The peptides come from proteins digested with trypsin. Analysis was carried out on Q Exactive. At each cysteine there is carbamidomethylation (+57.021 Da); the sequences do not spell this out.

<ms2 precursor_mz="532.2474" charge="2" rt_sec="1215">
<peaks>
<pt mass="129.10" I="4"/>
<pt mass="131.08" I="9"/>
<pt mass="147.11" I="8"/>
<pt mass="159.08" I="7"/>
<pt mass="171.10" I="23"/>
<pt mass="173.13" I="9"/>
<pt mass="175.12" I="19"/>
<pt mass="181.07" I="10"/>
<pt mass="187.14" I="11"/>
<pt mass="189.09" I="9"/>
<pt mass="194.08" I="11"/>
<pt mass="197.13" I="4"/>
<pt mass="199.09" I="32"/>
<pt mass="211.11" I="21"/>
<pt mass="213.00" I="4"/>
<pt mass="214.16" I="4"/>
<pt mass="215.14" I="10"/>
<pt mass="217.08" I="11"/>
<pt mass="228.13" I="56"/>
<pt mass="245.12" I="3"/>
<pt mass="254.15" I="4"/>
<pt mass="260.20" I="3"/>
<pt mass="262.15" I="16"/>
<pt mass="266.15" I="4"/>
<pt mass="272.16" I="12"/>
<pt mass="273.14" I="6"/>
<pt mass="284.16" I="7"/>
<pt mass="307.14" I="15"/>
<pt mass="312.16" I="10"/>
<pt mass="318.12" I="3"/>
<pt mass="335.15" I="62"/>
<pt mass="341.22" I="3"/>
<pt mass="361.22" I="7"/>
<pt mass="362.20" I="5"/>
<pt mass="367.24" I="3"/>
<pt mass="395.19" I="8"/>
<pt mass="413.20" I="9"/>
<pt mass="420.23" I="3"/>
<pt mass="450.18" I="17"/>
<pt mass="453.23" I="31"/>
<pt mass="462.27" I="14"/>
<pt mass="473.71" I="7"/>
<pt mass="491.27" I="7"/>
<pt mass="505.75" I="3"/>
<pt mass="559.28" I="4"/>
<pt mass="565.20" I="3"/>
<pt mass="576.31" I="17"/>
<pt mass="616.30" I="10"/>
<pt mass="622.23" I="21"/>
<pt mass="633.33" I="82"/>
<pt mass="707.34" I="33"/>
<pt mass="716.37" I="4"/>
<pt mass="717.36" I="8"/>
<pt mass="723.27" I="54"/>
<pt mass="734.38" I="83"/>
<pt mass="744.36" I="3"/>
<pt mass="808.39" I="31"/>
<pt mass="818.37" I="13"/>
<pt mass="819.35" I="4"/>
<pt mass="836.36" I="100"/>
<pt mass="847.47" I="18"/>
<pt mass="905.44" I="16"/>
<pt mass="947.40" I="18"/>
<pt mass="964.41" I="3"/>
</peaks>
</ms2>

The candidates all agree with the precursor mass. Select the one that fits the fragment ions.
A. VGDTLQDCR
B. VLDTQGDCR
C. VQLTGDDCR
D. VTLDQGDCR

C, peptide VQLTGDDCR. Per candidate, the matched b and y ions number 4 for A, 4 for B, 10 for C and 4 for D.

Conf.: 99%
Peak annotations: y1 (175.12); b2-NH3 (211.11); b2 (228.13); internal LTG-H2O (254.15); internal LTG (272.16); y2-NH3 (318.12); y2 (335.15); b3 (341.22); y3 (450.18); y8-H2O++ (473.71); y4 (565.20); y5 (622.23); y6 (723.27); y7 (836.36); y8-NH3 (947.40); y8 (964.41)
Probably mixed in: GTPTSEALCK [z=2] - y1 (147.11); b2 (159.08); y2 (307.14); y3 (420.23); y4 (491.27); y6 (707.34); y7 (808.39); y8 (905.44)